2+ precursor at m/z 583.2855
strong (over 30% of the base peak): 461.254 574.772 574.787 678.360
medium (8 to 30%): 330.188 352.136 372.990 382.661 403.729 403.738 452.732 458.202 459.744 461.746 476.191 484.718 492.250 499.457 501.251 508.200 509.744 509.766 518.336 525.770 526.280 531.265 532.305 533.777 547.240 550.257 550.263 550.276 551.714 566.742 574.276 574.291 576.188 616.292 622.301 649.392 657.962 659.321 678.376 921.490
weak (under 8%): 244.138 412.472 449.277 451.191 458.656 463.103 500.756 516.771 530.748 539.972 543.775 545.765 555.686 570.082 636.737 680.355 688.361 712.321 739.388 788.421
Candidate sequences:
- DEDKKNNRF (very strong)
Modifications: none
Theoretical neutral mass: 1164.5523 Da
Backbone bonds with an ion: 5 of 8
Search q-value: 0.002
From protein: Regucalcin (Rgn, Q64374)
Residues: 94-102
Species: Mus musculus
Fragment annotation:
403.738,y6++
452.732,y7-NH3++
461.254,y7++
516.771,y8-H2O++
525.770,y8++
550.276,y4
574.276,prec-H2O++
574.772,prec-NH3++
616.292,b5
678.360,y5
712.321,b6-H2O
921.490,y7

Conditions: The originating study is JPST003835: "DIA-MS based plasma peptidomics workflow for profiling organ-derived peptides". Taxon: Mus musculus. The peptides were not produced by a protease digestion step. Instrument: timsTOF HT.